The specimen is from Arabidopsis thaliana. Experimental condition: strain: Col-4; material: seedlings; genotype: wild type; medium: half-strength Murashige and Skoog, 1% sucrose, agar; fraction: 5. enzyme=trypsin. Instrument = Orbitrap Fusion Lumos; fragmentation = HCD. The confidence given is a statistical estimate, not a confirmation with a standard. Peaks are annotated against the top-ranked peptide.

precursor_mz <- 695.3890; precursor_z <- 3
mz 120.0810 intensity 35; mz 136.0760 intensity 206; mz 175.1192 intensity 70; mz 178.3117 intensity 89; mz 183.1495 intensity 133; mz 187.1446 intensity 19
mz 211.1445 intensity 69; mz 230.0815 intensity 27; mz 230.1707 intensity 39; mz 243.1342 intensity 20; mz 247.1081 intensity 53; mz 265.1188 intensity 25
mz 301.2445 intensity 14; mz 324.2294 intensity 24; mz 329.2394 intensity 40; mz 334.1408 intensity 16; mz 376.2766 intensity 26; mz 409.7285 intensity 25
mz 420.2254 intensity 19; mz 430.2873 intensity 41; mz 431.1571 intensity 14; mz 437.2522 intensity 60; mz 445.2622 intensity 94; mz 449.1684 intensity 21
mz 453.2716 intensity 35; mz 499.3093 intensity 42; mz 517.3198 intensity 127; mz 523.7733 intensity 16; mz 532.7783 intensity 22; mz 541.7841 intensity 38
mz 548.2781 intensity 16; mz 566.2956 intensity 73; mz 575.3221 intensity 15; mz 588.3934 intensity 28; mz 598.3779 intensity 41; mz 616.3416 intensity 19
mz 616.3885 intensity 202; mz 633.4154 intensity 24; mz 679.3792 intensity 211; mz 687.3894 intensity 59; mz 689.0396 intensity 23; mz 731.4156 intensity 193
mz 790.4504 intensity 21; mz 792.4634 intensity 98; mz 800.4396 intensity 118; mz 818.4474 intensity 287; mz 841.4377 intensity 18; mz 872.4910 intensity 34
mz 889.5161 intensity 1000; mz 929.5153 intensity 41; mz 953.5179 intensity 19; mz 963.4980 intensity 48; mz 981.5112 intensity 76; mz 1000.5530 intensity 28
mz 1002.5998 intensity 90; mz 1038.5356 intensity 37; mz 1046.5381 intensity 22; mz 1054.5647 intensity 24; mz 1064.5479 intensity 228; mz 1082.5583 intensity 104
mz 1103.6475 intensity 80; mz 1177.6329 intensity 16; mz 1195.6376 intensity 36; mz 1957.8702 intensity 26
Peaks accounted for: 136.08 immonium Y, 175.12 y1, 183.15 internal-LP-CO, 211.14 internal-LP, 230.17 tag ion, 243.13 internal-LE, 247.11 internal-YT-H2O, 265.12 internal-YT, 301.24 a1, 324.23 internal-LPI, 329.24 b1, 420.23 y3-NH3, 430.29 b2, 437.25 y3, 445.26 y7++, 453.27 internal-PILE, 499.31 b3-H2O, 517.32 b3, 548.28 y4-H2O, 566.30 y4, 588.39 a4, 598.38 b4-H2O, 616.39 b4, 679.38 y5, 731.42 b5, 790.45 a6, 792.46 y6, 800.44 b6-H2O, 818.45 b6, 872.49 y7-NH3, 889.52 y7, 953.52 a7, 963.50 b7-H2O, 981.51 b7, 1002.60 y8, 1054.56 a8, 1064.55 b8-H2O, 1082.56 b8, 1103.65 y9, 1177.63 b9-H2O, 1195.64 b9
Suggested sequence: [TMT6plex]-VTSVN[Deamidated]SYTLPILEYVR
P(correct): 99%
Modified residues: a TMT 6/10/11-plex tag on the N-terminus and deamidation on N5 | Monoisotopic mass: 2083.1404 Da | Cleavages seen: 14 of 15